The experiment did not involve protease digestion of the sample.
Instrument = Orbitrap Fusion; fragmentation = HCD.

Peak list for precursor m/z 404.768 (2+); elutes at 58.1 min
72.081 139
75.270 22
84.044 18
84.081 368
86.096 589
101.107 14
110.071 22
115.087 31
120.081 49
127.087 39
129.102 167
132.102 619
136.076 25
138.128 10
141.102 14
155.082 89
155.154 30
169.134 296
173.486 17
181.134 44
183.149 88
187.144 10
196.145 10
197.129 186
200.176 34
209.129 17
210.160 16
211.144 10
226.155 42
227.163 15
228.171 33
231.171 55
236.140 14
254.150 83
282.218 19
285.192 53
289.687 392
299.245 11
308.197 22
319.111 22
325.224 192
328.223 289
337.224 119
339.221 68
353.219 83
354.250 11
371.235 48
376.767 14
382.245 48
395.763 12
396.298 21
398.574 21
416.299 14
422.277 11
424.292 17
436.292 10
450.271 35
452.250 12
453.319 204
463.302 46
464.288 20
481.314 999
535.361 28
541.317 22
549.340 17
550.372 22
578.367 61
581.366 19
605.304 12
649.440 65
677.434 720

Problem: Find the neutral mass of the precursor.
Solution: From (m/z − 1.00728) × 2 we get 807.521 Da.

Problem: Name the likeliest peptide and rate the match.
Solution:
  KVGPVPVL 0.99

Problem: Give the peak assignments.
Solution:
132.10: y(1)
231.17: y(2)
328.22: y(3)
581.37: y(6)
228.17: b(2)
285.19: b(3)
382.25: b(4)
481.31: b(5)
578.37: b(6)
289.69: b(6)^2
677.43: b(7)
339.22: b(7)^2
210.16: b(2)-H2O
211.14: b(2)-NH3
463.30: b(5)-H2O
464.29: b(5)-NH3
101.11: a(1)
200.18: a(2)
354.25: a(4)
453.32: a(5)
550.37: a(6)
649.44: a(7)
395.76: precursor-H2O^2
127.09: GP-CO internal
155.08: GP internal
169.13: PV-CO internal
197.13: PV internal
254.15: VGP internal
353.22: VGPV internal
72.08: Imm-V
84.08: Imm-K-NH3
86.10: Imm-L/I

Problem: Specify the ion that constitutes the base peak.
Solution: The m/z 481.314 peak is b(5), meaning the first 5 residues (KVGPV), charge 1+.

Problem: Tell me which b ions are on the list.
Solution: b2, b3, b4, b5, b6 and b7.

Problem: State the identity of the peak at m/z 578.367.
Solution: The signal at m/z 578.367 is annotated b(6): the first 6 residues (KVGPVP), charge 1+.